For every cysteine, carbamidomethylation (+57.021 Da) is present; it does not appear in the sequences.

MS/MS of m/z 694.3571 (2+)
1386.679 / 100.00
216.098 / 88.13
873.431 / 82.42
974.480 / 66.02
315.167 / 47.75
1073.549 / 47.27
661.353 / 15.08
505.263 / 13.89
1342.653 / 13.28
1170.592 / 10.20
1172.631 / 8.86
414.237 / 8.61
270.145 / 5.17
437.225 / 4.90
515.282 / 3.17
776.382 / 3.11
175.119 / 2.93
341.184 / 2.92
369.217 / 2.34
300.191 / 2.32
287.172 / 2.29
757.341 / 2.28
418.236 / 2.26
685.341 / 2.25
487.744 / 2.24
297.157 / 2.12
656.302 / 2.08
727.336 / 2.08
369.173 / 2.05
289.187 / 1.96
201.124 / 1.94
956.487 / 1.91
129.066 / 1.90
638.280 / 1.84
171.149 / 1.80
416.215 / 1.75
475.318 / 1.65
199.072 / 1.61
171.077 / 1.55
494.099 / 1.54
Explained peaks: 216.098 -> b2, 873.431 -> y9, 974.480 -> y10, 315.167 -> b3, 1073.549 -> y11, 661.353 -> y7, 505.263 -> y5, 414.237 -> b4, 437.225 -> y9²⁺, 515.282 -> b5, 776.382 -> y8, 300.191 -> VVT internal, 287.172 -> a3, 487.744 -> y10²⁺, 297.157 -> b3-H2O, 289.187 -> y3, 201.124 -> y2-NH3, 199.072 -> b2-NH3
Interpretation: TNVVTPDGVSEAAK
Conf.: high
Not ruled out: none close
Modified residues: none
Formula: C58H98N16O23
Intensity explained: 70%
Cleavages seen: 8 of 13
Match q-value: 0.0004
From protein: ATP-dependent RNA helicase (LOC113502953, A0A7E5WII5)
Location: 266-279
Species: Trichoplusia ni
Observed mass: 1386.700 Da
Order taken from the database: T1-N2, G8-V9, S10-E11, A12-K14

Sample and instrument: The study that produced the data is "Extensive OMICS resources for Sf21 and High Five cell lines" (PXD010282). Organisms in this study: Spodoptera frugiperda and Trichoplusia ni. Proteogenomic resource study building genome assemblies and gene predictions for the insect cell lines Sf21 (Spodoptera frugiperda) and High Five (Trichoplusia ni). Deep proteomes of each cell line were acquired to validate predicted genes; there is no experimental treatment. The sample: strain: High Five; material: cells; extract: tryptic peptides, high pH reversed-phase prefractionated; method: MaxQuant Andromeda peak list, HCD FTMS. Peptides were produced with trypsin as the protease. The peak lists were processed by MaxQuant, which moves fragments of known charge to their 1+ m/z.